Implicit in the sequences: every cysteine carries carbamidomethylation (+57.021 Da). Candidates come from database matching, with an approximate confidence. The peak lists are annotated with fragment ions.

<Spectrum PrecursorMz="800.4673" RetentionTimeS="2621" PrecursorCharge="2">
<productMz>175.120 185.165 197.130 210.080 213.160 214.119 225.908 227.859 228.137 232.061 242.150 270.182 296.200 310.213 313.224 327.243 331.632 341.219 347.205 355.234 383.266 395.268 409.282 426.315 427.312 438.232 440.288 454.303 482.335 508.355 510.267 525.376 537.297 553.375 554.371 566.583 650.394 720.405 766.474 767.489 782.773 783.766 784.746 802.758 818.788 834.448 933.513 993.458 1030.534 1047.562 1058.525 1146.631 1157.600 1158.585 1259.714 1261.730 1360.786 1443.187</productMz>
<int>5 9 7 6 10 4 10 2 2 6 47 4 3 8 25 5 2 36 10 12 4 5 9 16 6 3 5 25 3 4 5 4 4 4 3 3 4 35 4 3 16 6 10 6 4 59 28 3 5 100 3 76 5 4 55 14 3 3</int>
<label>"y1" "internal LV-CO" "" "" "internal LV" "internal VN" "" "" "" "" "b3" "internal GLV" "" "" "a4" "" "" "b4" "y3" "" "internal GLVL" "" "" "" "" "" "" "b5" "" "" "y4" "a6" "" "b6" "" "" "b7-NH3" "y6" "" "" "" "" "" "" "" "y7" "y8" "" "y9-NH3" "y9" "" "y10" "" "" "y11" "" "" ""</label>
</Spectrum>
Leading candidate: AGLVLVNVNPLYTAR
Posterior probability: 0.99
Modifications: none; Formula: C73H122N20O20; Theoretical neutral mass: 1598.9144 Da; Precursor error: +3.5 ppm; Bonds covered: 10 of 14; Neutral mass: 1598.920 Da; Order not shown by the fragments: A1-L3, P10-L11, T13-A14

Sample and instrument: SDS lysis with sonication, acetone precipitation, solubilisation in urea, RapiGest or deoxycholate, reduction and alkylation, trypsin digestion, C18 desalting, PTMScan acetyl-lysine immunoaffinity enrichment, LC-MS/MS on a Q Exactive HF. Digested with trypsin. Mass spectrometer Q Exactive HF, fragmentation HCD.